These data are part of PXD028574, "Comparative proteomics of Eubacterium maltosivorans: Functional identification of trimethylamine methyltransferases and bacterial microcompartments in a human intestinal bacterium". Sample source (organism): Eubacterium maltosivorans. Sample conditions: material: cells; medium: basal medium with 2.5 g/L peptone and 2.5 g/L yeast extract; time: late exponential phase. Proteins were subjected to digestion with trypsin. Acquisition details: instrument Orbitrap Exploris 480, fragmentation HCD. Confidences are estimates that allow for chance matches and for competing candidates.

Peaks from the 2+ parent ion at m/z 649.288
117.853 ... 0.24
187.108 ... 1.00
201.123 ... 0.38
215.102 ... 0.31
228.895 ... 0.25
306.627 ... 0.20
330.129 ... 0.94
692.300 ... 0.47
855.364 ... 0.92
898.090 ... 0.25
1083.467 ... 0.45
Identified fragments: {"a(2)": 187.108, "b(2)": 215.102, "b(3)": 330.129, "y(6)": 692.300, "y(7)": 855.364, "y(9)": 1083.467}
What it could be:
* DVDIYGNNEMK, good
Mods: none | Calculated mass: 1296.5656 Da | Backbone bonds with an ion: 4 of 10 | Precursor neutral mass: 1296.561 Da | Residues the ladder does not order: D1-V2, G6-K11